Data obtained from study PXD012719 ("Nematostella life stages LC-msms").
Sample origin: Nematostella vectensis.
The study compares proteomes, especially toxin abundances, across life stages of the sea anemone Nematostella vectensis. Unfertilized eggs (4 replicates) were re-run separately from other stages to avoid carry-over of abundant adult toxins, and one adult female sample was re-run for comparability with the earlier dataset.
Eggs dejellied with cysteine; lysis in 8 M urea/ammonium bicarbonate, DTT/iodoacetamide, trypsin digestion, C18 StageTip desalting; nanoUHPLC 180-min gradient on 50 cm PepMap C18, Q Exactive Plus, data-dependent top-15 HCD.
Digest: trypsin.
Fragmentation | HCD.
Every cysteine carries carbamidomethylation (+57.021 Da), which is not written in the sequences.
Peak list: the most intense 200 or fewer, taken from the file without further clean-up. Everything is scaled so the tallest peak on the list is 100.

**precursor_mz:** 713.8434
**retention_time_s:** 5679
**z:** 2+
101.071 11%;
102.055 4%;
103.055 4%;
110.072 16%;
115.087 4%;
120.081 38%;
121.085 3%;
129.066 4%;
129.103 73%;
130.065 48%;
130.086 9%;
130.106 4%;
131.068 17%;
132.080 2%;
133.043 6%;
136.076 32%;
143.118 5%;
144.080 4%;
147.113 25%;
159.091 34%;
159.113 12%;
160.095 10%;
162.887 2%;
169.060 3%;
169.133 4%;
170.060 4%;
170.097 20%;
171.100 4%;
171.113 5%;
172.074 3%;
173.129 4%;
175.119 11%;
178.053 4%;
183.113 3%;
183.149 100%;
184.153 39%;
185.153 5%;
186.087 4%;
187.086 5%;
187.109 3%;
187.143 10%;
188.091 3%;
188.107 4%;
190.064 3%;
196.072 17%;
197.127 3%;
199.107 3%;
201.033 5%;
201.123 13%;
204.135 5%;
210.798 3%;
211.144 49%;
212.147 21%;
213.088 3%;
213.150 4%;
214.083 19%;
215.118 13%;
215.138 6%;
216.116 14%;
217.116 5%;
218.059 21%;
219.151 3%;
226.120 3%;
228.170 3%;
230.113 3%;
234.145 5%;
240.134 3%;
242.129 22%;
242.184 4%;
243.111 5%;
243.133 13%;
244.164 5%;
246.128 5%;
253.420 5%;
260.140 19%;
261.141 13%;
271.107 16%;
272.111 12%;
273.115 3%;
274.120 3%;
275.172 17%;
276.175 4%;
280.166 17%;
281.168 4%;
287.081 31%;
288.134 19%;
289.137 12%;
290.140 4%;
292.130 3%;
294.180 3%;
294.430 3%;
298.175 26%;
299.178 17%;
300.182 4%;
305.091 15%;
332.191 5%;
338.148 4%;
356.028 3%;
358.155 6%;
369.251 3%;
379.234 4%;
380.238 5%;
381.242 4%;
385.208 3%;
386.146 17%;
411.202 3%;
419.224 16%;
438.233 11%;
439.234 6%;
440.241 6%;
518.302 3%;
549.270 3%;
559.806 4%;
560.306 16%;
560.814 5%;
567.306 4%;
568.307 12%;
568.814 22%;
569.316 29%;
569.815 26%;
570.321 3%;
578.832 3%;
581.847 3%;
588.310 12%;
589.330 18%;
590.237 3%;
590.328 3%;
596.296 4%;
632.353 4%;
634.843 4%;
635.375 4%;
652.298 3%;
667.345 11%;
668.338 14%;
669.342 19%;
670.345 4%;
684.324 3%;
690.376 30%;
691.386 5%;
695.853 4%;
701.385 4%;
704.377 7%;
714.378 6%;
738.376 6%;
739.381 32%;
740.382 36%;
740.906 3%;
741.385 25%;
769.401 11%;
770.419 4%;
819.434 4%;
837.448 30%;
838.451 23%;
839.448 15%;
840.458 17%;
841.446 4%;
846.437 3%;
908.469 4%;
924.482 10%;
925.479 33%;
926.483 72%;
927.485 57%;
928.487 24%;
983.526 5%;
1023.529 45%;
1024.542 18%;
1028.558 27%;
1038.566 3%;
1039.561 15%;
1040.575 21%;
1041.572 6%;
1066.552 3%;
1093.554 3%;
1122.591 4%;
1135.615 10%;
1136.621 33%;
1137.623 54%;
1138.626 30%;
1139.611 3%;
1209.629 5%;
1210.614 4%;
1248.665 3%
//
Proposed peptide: GCSVWFTGLSGAGK
How sure: very high
Modifications: only the fixed ones; Elemental formula: C63H95N17O19S; Monoisotopic mass: 1425.6711 Da; Error: +0.8 ppm; Intensity explained: 24%; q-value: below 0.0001; Source protein: Uncharacterized protein (NEMVEDRAFT_v1g231946, A7RKZ0); Organism: Nematostella vectensis; Measured neutral mass: 1425.672 Da; Order taken from the database: G1-C2, G8-L9
Fragment matches: 147.11 [y1 +K] | 204.14 [y2 +G] | 275.17 [y3 +A] | 332.19 [y4 +G] | 419.22 [y5 +S] | 589.33 [y7 +GL] | 690.38 [y8 +T] | 837.45 [y9 +F] | 1023.53 [y10 +W] | 1122.59 [y11 +V] | 1209.63 [y12 +S] | 218.06 [b2 +GC] | 305.09 [b3 +S] | 590.24 [b5 +VW] | 129.10 [y1-H2O] | 130.09 [y1-NH3] | 187.11 [y2-NH3] | 819.43 [y9-H2O] | 287.08 [b3-H2O] | 386.15 [b4-H2O] | 190.06 [a2] | 186.09 [GAG internal] | 120.08 [imm F] | 133.04 [imm C(cam)] | 159.09 [imm W] | 121.09 [imm F 13C] | 130.11 [y1-H2O 13C] | 160.10 [imm W 13C] | 276.18 [y3 13C] | 691.39 [y8 13C] | 838.45 [y9 13C] | 839.45 [y9 13C2] | 1024.54 [y10 13C]